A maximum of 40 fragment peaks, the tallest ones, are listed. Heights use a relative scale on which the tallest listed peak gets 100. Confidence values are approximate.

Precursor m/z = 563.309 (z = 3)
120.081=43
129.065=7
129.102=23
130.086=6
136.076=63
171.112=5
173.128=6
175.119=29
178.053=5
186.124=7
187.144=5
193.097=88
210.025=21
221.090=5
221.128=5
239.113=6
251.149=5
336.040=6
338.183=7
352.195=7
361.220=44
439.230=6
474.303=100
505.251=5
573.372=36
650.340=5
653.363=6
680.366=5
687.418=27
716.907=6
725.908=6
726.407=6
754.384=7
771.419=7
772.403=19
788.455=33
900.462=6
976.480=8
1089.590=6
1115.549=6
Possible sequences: {"GYSIHTLQTNVLSVR": "very high"}
PTMs: none
Formula: C74H122N22O23
Calculated mass: 1686.9053 Da
Bond coverage: 8 of 14
From protein: NAD-specific glutamate dehydrogenase (gdhB, Q9HZE0)
Protein's organism: Pseudomonas aeruginosa
Order not fixed by the main ion series: G1-Y2, S3-L7, S13-V14
Ions assigned: y1 +R 175.12, y3 +SV 361.22, y4 +L 474.30, y5 +V 573.37, y6 +N 687.42, y7 +T 788.46, b2 +GY 221.09, b7 772.40, b8 +Q 900.46, b10 +TN 1115.55, y13-NH3 2+ 725.91, b7-H2O 754.38, a2 193.10, int(HT) 239.11, int(IH) 251.15, int(SIH) 338.18, int(IHT) 352.20, int(SIHT) 439.23, immonium Y 136.08, y13-NH3 2+ isotope 726.41

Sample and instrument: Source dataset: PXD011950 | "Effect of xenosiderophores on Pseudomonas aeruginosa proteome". The specimen is from Pseudomonas aeruginosa PAO1. Cells lysed by sonication; protein precipitated with ammonium acetate in methanol, reduced, alkylated and digested with trypsin; nanoLC-MS/MS on an EASY-nLC 1000 with a Q Exactive Plus, label-free shotgun proteomics. The sample: strain: PAO1; material: cell lysate; medium: iron-starvation medium. The proteins were cleaved with trypsin.